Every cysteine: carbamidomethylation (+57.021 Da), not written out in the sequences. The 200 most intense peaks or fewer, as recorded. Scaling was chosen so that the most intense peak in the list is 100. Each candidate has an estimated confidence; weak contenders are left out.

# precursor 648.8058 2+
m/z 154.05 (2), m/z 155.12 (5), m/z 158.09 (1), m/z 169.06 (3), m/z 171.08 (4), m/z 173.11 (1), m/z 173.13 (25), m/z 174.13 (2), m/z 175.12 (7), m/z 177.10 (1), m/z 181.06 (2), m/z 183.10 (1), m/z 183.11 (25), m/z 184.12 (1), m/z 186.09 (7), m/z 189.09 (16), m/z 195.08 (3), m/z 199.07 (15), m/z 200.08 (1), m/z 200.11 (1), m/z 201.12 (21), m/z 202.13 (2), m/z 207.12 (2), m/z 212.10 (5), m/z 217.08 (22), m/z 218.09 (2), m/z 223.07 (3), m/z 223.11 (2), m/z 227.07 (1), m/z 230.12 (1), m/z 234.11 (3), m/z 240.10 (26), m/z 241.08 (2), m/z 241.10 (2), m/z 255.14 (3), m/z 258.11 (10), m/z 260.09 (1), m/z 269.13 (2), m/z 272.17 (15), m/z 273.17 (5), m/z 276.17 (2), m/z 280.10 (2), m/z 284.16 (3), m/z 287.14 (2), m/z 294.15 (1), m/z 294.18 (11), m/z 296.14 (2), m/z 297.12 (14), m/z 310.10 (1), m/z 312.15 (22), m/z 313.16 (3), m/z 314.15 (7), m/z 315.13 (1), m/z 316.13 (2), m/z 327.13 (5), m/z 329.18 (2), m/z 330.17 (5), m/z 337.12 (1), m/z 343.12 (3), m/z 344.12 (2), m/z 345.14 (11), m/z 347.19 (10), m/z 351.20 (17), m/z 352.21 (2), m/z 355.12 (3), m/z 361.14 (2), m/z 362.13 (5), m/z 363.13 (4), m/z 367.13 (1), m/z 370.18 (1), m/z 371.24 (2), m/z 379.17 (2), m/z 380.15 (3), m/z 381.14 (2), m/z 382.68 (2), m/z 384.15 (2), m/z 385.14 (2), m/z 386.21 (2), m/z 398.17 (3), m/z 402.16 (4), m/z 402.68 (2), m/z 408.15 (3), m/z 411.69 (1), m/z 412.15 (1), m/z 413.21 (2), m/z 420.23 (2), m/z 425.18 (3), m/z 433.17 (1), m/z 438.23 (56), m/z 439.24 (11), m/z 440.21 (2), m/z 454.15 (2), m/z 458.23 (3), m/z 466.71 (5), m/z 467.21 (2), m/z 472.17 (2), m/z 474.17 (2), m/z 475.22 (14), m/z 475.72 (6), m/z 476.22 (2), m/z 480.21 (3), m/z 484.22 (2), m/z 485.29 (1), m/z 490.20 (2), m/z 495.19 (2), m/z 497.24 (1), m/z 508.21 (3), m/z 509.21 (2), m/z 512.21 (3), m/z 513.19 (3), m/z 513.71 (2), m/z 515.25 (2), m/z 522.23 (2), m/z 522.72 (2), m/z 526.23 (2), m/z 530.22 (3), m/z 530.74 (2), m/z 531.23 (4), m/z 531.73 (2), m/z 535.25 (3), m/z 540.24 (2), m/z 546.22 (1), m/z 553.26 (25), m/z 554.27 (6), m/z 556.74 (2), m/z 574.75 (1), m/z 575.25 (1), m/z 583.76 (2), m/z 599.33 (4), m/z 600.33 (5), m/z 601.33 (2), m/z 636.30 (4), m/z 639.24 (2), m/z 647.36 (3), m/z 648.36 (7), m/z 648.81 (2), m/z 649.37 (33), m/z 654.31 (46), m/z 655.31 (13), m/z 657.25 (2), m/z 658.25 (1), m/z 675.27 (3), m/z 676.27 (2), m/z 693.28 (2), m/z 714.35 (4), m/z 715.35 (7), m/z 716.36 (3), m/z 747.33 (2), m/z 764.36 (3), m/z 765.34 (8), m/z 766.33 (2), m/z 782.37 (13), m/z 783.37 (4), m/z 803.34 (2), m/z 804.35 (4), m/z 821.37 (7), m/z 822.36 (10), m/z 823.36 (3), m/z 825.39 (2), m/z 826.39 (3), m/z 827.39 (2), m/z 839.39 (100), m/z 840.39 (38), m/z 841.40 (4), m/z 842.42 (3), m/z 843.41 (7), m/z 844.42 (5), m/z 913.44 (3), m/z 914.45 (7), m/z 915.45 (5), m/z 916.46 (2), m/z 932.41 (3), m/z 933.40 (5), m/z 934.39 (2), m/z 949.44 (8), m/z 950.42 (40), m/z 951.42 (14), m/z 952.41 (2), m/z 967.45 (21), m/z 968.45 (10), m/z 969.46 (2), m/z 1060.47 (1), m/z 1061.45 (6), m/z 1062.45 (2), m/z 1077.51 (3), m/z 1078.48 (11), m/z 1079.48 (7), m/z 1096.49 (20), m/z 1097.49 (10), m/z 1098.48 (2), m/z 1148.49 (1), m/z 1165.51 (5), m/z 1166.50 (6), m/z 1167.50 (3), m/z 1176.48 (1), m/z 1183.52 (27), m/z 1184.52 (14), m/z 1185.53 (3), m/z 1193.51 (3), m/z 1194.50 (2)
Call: LSEQGQTDSGFK
Match probability: 99%
Runners-up: none
Molecular formula: C54H85N15O22
Calculated monoisotopic mass: 1295.5994 Da
Intensity explained: 69%
Cleavages seen: 10 of 11
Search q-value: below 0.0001
From protein: Replicative DNA helicase (dnaB, Q5LQ41)
Taxon: Ruegeria pomeroyi
Fragment assignments: 839.39: y8 | 438.23: y4 | 654.31: y6 | 950.42: y9-NH3 | 840.39: y8 isotope | 1183.52: y11 | 240.10: int EQ-H2O | 553.26: y5 | 173.13: a2 | 183.11: b2-H2O | 312.15: b3-H2O | 217.08: int SE | 967.45: y9 | 201.12: b2 | 1096.49: y10 | 351.20: y3 | 189.09: int SE-CO | 199.07: int SE-H2O | 951.42: y9-NH3 isotope | 475.22: y9-H2O²⁺ | 1184.52: y11 isotope | 297.12: int EQG-H2O | 655.31: y6 isotope | 782.37: y7 | 345.14: int SEQ | 294.18: y2 | 1078.48: y10-H2O | 439.24: y4 isotope | 968.45: y9 isotope | 258.11: int EQ | 1097.49: y10 isotope | 822.36: y8-NH3 | 949.44: y9-H2O | 765.34: y7-NH3 | 314.15: int QGQ | 186.09: int QG | 821.37: y8-H2O | 475.72: y9-H2O²⁺ isotope | 1166.50: y11-NH3 | 554.27: y5 isotope | 1165.51: y11-H2O | 330.17: b3 | 327.13: int SEQ-H2O | 841.40: y8 2nd isotope | 636.30: y6-H2O | 783.37: y7 isotope | 402.16: int SEQG | 313.16: b3-H2O isotope | 764.36: y7-H2O | 1167.50: y11-NH3 isotope | 535.25: y5-H2O | 823.36: y8-NH3 isotope | 1185.53: y11 2nd isotope | 484.22: y9²⁺ | 352.21: y3 isotope | 382.68: y7-H2O²⁺ | 440.21: b4-H2O | 202.13: b2 isotope | 241.10: int EQ-H2O isotope | 218.09: int SE isotope | 515.25: b5 | 420.23: y4-H2O | 361.14: int TDSG | 969.46: y9 2nd isotope | 540.24: y10-NH3²⁺ | 476.22: y9-H2O²⁺ 2nd isotope | 315.13: int EQG | 497.24: b5-H2O | 200.08: int SE-H2O isotope

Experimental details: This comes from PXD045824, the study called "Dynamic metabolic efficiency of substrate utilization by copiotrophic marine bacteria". Species in the dataset: Alteromonas macleodii and Ruegeria pomeroyi DSS-3. Two copiotrophic marine bacteria, Ruegeria pomeroyi DSS-3 and Alteromonas macleodii MIT1002, were grown in batch culture on glucose, acetate, or both at equal carbon equivalents. Growth, uptake, respiration and gene and protein expression were followed through the growth cycle to understand determinants of bacterial growth and carbon use efficiency. Proteomes of biological triplicates were measured by label-free LC-MS/MS. Digestion: trypsin. Acquisition instrument: Orbitrap Fusion.